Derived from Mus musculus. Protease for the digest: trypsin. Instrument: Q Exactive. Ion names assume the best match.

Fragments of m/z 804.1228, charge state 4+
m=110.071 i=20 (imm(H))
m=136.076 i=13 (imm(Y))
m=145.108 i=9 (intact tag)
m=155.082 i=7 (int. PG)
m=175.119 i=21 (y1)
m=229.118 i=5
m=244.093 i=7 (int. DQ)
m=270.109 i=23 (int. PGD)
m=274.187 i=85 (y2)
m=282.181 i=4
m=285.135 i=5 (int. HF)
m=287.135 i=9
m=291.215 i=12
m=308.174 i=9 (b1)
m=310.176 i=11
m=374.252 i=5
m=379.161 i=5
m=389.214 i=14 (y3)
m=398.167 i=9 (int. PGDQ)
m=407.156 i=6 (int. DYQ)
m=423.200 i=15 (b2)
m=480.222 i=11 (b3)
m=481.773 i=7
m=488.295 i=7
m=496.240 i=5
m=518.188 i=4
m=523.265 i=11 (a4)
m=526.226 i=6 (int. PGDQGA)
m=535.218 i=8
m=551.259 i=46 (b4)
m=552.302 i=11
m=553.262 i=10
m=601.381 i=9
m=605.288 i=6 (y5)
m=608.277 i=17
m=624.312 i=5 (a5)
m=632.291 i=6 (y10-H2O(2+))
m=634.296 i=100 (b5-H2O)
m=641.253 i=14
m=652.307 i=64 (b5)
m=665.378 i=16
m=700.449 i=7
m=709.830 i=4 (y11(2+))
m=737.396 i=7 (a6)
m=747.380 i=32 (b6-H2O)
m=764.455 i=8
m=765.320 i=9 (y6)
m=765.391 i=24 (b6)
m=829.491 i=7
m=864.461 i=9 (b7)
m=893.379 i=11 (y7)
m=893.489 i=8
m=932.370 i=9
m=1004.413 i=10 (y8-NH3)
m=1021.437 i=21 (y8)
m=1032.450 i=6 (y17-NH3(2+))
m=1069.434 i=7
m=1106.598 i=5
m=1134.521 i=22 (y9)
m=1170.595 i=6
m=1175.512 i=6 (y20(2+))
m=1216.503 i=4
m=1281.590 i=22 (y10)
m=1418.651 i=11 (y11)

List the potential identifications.
[iTRAQ4plex]-YDGATIVPGDQGADYQHFIQQC[Carbamidomethyl]TDDVR, very high, 99%

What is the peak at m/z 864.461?
The m/z 864.461 peak is b7, meaning the first 7 residues (YDGATIV), charge 1+.

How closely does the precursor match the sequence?
Since the calculated m/z is 804.1220, the error works out to +0.9 ppm.

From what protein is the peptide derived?
Coactosin-like protein (Cotl1, Q9CQI6), residues 31 to 57.

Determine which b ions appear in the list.
b1, b2, b3, b4, b5, b6 and b7.